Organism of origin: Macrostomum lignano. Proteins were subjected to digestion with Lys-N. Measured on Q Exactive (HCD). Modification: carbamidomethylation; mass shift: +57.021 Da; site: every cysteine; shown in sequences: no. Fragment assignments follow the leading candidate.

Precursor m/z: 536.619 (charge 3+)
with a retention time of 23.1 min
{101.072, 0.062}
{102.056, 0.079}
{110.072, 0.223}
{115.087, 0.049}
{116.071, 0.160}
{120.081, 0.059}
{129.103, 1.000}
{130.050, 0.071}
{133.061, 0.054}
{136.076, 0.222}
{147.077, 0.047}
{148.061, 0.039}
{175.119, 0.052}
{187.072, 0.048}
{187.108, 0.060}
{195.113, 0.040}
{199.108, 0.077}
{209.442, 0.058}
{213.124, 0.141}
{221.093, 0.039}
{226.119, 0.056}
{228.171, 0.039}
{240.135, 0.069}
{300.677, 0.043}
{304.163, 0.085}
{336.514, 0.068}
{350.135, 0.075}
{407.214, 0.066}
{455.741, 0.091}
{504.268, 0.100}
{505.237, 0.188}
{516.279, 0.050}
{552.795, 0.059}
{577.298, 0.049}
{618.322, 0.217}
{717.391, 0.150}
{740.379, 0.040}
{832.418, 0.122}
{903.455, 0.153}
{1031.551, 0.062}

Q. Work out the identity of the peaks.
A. 133.061 y2; 505.237 y5; 618.322 y6; 717.391 y7; 832.418 y8; 903.455 y9; 1031.551 y10; 516.279 y10^2; 740.379 y14^2; 577.298 b5; 240.135 b2-H2O; 350.135 internal EGY; 102.056 imm(E); 136.076 imm(Y)

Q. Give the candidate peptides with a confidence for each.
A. KEGYVKADVISREGG [0.99]